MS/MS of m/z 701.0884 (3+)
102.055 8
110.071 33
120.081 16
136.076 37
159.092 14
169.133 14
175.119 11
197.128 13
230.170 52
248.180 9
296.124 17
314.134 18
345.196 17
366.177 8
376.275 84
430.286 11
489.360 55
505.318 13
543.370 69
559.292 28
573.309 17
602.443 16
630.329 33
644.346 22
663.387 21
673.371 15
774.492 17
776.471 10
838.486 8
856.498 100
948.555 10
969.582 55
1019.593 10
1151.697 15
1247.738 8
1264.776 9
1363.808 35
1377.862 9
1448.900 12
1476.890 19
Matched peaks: 856.50 [b6]; 376.28 [y1]; 543.37 [b3]; 489.36 [y2]; 969.58 [b7]; 230.17 [cleaved tag]; 314.13 [PTD internal]; 774.49 [y5]; 296.12 [PTD-H2O internal]; 602.44 [y3]; 430.29 [b2]; 948.56 [y7]; 1019.59 [y8]; 838.49 [b6-H2O]
Matches:
- (+229.16)-VTIPTDLIASSGDIIK(+229.16) (99%)
Modified residues: a TMT 6/10/11-plex tag on the N-terminus and a TMT 6/10/11-plex tag on K16 | Elemental formula: C89[13C]8H167N19[15N]2O29 | Calculated mass: 2100.2448 Da | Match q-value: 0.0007 | Taxon: Homo sapiens | Neutral mass: 2100.243 Da

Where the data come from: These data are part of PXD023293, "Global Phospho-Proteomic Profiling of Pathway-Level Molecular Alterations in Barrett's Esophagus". This sample is of Homo sapiens origin. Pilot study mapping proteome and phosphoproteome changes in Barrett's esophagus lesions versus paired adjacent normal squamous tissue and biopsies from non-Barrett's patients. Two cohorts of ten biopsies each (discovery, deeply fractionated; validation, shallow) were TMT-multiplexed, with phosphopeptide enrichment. Sample details: material: esophageal biopsy; multiplexed: Barrett's esophagus, paired adjacent normal and non-Barrett's control biopsies. Peptides were generated by digestion with trypsin. MS used: Q Exactive HF-X. Fragments with a clear isotope pattern were recalculated as singly charged ions.